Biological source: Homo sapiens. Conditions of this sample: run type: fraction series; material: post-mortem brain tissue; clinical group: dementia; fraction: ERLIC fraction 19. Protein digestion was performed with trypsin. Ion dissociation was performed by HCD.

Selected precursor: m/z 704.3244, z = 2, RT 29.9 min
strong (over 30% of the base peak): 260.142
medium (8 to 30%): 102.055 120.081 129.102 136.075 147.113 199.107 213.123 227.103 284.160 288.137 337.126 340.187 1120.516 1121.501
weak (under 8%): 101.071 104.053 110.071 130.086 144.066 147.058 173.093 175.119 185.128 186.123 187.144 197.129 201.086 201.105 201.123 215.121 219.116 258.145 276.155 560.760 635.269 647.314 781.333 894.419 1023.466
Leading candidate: [Carbamyl]-MLPELFQDDEK - 99%
Calculated mass: 1406.6388 Da
Precursor mass error: -3.2 ppm
Bond coverage: 6 of 10
Peak identities:
260.142 a2
1120.516 y9
120.081 immonium F
129.102 y1-H2O
227.103 int. PE
102.055 immonium E
147.113 y1
288.137 b2
199.107 int. PE-CO
340.187 int. LPE
781.333 y6
130.086 y1-NH3
147.058 a1
1023.466 y8
276.155 y2
894.419 y7
258.145 y2-H2O
560.760 y9 2+
104.053 immonium M
101.071 immonium Q